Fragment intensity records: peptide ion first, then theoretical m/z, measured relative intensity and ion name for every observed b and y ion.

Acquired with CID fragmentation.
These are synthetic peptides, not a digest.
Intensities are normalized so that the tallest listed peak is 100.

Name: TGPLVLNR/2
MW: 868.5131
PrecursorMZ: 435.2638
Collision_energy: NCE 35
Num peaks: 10
175.119 13 y1
289.162 20 y2
369.213 13 b4
384.740 13 y7^2
402.246 100 y3
468.282 27 b5
501.314 53 y4
581.366 7 b6
614.398 7 y5
711.451 7 y6

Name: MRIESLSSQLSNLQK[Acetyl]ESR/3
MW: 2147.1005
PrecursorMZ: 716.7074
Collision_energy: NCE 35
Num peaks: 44
262.151 22 y2
281.153 4 y4^2
288.149 3 b2
345.182 9 y5^2
365.699 2 b6^2
391.194 37 y3
401.233 3 b3
401.725 8 y6^2
409.215 8 b7^2
452.731 2 b8^2
458.746 7 y7^2
502.262 28 y8^2
516.761 20 b9^2
530.276 7 b4
558.804 38 y9^2
561.299 65 y4
573.303 62 b10^2
617.308 40 b5
622.833 13 y10^2
666.349 11 y11^2
673.840 22 b12^2
689.358 100 y5
709.865 9 y12^2
730.392 55 b6
794.412 37 b14^2
802.442 44 y6
809.923 2 y14^2
817.424 19 b7
874.445 8 y15^2
879.464 61 b15^2
904.456 10 b8
916.485 38 y7
943.986 83 b16^2
987.502 50 b17^2
1003.517 75 y8
1009.037 4 y17^2
1032.514 18 b9
1116.601 9 y9
1145.598 16 b10
1232.630 7 b11
1244.659 10 y10
1331.691 3 y11
1346.673 4 b12
1459.757 3 b13

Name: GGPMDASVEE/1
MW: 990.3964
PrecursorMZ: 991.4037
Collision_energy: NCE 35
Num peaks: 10
458.170 11 b5
463.203 2 y4
529.208 25 b6
534.241 9 y5
616.240 25 b7
649.268 6 y6
715.308 100 b8
780.308 1 y7
844.351 89 b9
877.361 33 y8

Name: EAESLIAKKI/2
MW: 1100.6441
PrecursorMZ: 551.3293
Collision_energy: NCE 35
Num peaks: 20
201.087 27 b2
260.197 43 y2
330.130 12 b3
343.252 5 y6^2
386.768 18 y7^2
388.292 25 y3
421.735 2 b8^2
451.289 43 y8^2
459.329 73 y4
485.782 100 b9^2
486.808 80 y9^2
530.246 27 b5
572.413 60 y5
643.330 15 b6
685.497 20 y6
714.367 15 b7
772.529 48 y7
842.462 12 b8
901.572 35 y8
970.557 18 b9

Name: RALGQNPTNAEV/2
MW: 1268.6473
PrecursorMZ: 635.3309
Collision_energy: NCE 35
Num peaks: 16
247.129 3 y2
318.166 3 y3
341.230 2 b3
398.251 1 b4
432.209 2 y4
476.752 3 b9^2
512.270 18 b10^2
526.310 6 b5
533.257 5 y5
576.791 100 b11^2
640.353 5 b6
744.352 5 y7
838.453 6 b8
929.432 2 y9
952.496 13 b9
1023.533 16 b10

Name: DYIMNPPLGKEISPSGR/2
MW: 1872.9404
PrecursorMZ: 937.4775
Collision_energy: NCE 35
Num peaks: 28
279.098 5 b2
392.182 13 b3
416.225 8 y4
503.257 14 y5
522.296 2 y10^2
523.222 4 b4
570.822 4 y11^2
616.341 12 y6
619.349 53 y12^2
637.265 3 b5
676.370 15 y13^2
734.318 2 b6
741.890 12 y14^2
745.384 13 y7
798.432 11 y15^2
873.479 10 y8
879.964 42 y16^2
930.500 11 y9
944.455 3 b8
1001.476 1 b9
1043.584 4 y10
1140.637 21 y11
1237.690 100 y12
1258.614 4 b11
1351.733 15 y13
1371.698 5 b12
1458.730 2 b13
1482.773 7 y14

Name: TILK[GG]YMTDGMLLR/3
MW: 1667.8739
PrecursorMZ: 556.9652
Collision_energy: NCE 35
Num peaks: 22
201.147 6 y3^2
215.139 15 b2
288.203 3 y2
295.178 1 y5^2
328.223 3 b3
401.287 7 y3
403.215 3 y7^2
432.736 2 b6^2
468.736 2 y8^2
483.260 4 b7^2
532.328 5 y4
540.773 5 b8^2
570.361 4 b4
589.349 10 y5
634.804 2 b10^2
671.336 11 y10^2
691.346 3 b11^2
704.376 8 y6
727.878 100 y11^2
733.424 2 b5
805.424 6 y7
864.465 2 b6

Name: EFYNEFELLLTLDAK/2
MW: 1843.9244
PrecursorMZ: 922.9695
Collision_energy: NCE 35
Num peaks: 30
277.118 3 b2
333.177 17 y3
440.182 3 b3
443.784 2 y8^2
446.261 27 y4
508.305 2 y9^2
547.309 85 y5
554.225 4 b4
646.361 2 y11^2
660.393 100 y6
683.267 17 b5
703.382 2 y12^2
773.477 60 y7
784.914 25 y13^2
830.336 10 b6
858.448 6 y14^2
886.561 63 y8
959.378 7 b7
1015.603 53 y9
1072.462 16 b8
1162.672 76 y10
1185.546 36 b9
1291.714 18 y11
1298.630 34 b10
1399.678 10 b11
1405.757 19 y12
1512.762 3 b12
1568.821 11 y13
1627.789 4 b13
1698.826 3 b14

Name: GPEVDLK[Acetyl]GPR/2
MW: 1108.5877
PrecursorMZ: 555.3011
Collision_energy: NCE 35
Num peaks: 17
175.119 4 y1
272.172 16 y2
284.124 29 b3
329.193 100 y3
383.193 19 b4
478.264 3 y8^2
498.219 20 b5
499.299 45 y4
526.790 12 y9^2
611.304 16 b6
612.383 37 y5
727.410 98 y6
781.409 65 b7
826.478 48 y7
838.430 13 b8
935.483 2 b9
955.521 13 y8

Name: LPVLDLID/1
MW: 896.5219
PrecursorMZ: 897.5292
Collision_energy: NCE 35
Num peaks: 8
310.213 6 b3
423.297 5 b4
538.324 30 b5
588.324 4 y5
651.408 88 b6
687.392 1 y6
764.492 100 b7
784.445 7 y7

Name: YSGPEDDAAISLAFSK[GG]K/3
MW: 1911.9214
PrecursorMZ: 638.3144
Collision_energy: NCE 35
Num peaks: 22
251.103 10 b2
312.179 1 y4^2
347.698 2 y5^2
389.251 3 y2
404.240 2 y6^2
447.756 4 y7^2
476.283 9 y3
504.298 2 y8^2
539.816 1 y9^2
575.335 1 y10^2
623.351 26 y4
690.362 3 y12^2
694.388 21 y5
803.410 20 y14^2
807.472 4 y6
831.920 100 y15^2
835.310 1 b8
875.436 24 y16^2
894.504 6 y7
906.348 5 b9
1019.432 3 b10
1106.464 3 b11

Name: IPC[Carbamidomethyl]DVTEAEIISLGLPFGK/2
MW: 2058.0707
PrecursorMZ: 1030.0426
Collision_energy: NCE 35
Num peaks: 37
351.203 3 y3
371.175 6 b3
448.255 100 y4
486.202 12 b4
561.340 15 y5
585.270 16 b5
587.348 3 y11^2
618.361 50 y6
622.866 2 y12^2
686.318 7 b6
687.387 3 y13^2
731.445 24 y7
737.911 2 y14^2
787.445 4 y15^2
815.360 15 b7
818.477 89 y8
844.959 2 y16^2
886.398 17 b8
924.974 3 y17^2
931.561 54 y9
973.501 35 y18^2
1015.440 25 b9
1044.645 31 y10
1128.524 46 b10
1173.688 38 y11
1241.608 20 b11
1244.725 44 y12
1328.640 5 b12
1373.767 25 y13
1441.724 7 b13
1474.815 50 y14
1498.746 18 b14
1573.884 11 y15
1611.830 21 b15
1688.911 11 y16
1848.941 9 y17
1855.951 2 b17

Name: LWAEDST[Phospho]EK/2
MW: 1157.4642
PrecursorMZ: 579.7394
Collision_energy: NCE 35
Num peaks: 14
272.604 17 y4^2
276.155 1 y2
300.171 39 b2
371.208 6 b3
457.169 2 y3
500.250 3 b4
523.197 8 y8^2
544.201 4 y4
615.277 3 b5
659.228 7 y5
702.309 1 b6
788.271 10 y6
859.308 100 y7
1045.387 3 y8

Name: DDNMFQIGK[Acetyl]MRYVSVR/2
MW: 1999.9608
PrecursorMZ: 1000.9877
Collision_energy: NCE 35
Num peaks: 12
345.104 1 b3
361.219 1 y3
569.313 1 y9^2
623.351 3 y5
763.419 2 y12^2
828.939 1 y13^2
864.356 1 b7
885.961 100 y14^2
943.474 58 y15^2
1378.762 2 y11
1640.756 1 b13
1826.856 2 b15